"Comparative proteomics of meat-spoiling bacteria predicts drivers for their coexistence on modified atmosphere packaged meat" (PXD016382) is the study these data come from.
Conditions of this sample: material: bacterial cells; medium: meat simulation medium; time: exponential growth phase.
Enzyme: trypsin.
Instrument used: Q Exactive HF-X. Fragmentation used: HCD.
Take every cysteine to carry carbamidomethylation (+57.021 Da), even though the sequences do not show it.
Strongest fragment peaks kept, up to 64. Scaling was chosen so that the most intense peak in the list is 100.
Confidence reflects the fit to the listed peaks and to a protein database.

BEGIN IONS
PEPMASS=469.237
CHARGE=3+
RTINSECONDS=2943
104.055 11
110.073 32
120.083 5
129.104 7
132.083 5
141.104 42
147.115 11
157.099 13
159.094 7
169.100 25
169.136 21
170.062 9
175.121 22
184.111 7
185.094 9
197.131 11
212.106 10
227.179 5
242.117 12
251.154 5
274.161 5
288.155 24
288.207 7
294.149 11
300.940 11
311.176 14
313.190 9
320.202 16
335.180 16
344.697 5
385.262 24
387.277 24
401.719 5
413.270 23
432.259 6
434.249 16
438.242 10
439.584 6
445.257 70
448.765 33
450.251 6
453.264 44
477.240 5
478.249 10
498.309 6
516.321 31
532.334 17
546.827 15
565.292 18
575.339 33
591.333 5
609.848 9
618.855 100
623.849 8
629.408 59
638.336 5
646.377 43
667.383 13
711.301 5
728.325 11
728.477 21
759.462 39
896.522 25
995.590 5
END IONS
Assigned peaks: y(1) +K (147.115) | y(3) +GM (335.180) | y(4) +V (434.249) | y(5) +M (565.292) | b(6) (728.325) | y(1)-18 (129.104) | immonium M (104.055) | immonium H (110.073) | immonium F (120.083) | immonium W (159.094)
Assignment: WFHGEAIMVGMK
How sure: very likely
Other contenders: none found
Modified residues: none | Elemental formula: C65H96N16O15S2 | Monoisotopic mass: 1404.6682 Da | Share of listed intensity explained: 12% | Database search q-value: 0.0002 | Source protein: 3-dehydroquinate synthase (aroB, A0A1D2LLQ3) | Protein's organism: Brochothrix thermosphacta | Observed mass: 1404.689 Da
Probable second peptide in the scan: APSGPVHLNFPLR [z=3] - b(2) (169.100) | y(1) (175.121) | y(2) (288.207) | y(3) (385.262) | y(4) (532.334) | y(5) (646.377) | y(6) (759.462) | y(7) (896.522) | y(8) (995.590)